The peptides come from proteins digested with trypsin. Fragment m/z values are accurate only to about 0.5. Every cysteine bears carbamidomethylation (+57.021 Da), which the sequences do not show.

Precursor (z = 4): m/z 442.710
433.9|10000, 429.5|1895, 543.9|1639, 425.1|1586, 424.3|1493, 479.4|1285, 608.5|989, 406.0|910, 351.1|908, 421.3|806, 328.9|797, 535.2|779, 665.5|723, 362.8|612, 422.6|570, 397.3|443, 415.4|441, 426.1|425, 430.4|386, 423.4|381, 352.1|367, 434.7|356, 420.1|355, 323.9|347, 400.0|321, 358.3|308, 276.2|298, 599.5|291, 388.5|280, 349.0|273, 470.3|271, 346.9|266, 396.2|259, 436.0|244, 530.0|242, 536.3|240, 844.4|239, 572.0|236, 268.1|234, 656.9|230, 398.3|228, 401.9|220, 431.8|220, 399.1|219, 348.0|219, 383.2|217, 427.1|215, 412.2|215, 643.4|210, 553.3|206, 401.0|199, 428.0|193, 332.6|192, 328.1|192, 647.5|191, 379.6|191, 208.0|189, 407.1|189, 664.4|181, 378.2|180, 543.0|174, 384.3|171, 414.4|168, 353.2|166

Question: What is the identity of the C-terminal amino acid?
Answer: R = arginine.

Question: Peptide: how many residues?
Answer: The peptide has 14 residues.

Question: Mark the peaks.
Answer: 276.2: y2, 553.3: y4, 844.4: b7, 479.4: b8++, 543.9: b9++, 608.5: b10++, 421.3: y3-H2O

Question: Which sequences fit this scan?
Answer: VVHSYEELEENYTR
ID confidence: 0.99

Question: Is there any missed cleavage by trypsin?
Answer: No site was missed.

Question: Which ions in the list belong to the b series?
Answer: b7, b8, b9 and b10.